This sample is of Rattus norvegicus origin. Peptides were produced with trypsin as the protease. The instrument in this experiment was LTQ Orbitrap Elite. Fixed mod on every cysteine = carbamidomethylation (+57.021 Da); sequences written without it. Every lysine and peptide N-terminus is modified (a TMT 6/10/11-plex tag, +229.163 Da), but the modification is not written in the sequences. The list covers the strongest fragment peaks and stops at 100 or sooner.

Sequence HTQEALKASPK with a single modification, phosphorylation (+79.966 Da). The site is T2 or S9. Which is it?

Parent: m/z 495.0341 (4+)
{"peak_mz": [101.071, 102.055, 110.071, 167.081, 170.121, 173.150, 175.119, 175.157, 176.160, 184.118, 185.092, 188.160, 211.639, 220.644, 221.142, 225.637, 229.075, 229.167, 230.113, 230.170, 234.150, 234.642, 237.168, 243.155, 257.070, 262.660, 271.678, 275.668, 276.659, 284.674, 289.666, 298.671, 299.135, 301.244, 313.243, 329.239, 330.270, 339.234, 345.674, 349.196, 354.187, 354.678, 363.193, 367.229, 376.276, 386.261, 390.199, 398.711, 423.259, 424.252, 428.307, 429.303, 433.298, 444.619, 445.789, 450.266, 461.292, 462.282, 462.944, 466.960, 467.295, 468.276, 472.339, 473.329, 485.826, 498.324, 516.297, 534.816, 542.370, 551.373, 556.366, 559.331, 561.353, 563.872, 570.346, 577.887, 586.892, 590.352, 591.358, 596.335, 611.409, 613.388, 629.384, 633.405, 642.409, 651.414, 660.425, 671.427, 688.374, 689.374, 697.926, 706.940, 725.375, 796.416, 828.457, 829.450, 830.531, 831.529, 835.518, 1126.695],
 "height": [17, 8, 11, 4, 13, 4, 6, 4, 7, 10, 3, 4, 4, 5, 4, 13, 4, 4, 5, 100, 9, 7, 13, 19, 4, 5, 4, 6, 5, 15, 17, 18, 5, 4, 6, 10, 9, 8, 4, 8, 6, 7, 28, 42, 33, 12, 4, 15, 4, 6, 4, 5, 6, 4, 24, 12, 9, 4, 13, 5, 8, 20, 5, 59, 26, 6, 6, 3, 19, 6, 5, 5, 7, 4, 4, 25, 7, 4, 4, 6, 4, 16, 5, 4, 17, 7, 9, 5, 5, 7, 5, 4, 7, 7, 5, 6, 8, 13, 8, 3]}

Compatible with b3 2+ at 298.671, b4 2+ at 363.193 and b2 at 468.276: S9. Not compatible: T2. site: S9 | peptide: HTQEALKAS(+79.97)PK.

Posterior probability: 0.99
Explained peaks:
101.071 → immonium Q
102.055 → immonium E
110.071 → immonium H
184.118 → b1 2+
225.637 → b2-H2O 2+
230.113 → internal TQ
230.170 → cleaved tag
234.642 → b2 2+
237.168 → y2 2+
271.678 → y3-H3PO4 2+
289.666 → b3-H2O 2+
298.671 → b3 2+
339.234 → a1
354.187 → b4-H2O 2+
354.678 → b4-NH3 2+
363.193 → b4 2+
367.229 → b1
376.276 → y1
390.199 → b5-NH3 2+
398.711 → b5 2+
429.303 → internal KA
450.266 → b2-H2O
468.276 → b2
473.329 → y2
485.826 → y5-H3PO4 2+
534.816 → y5 2+
542.370 → y6-H3PO4 2+
577.887 → y7-H3PO4 2+
591.358 → y6 2+
596.335 → b3
613.388 → y4-H3PO4
642.409 → y8-H3PO4 2+
671.427 → internal EALK
725.375 → b4
796.416 → b5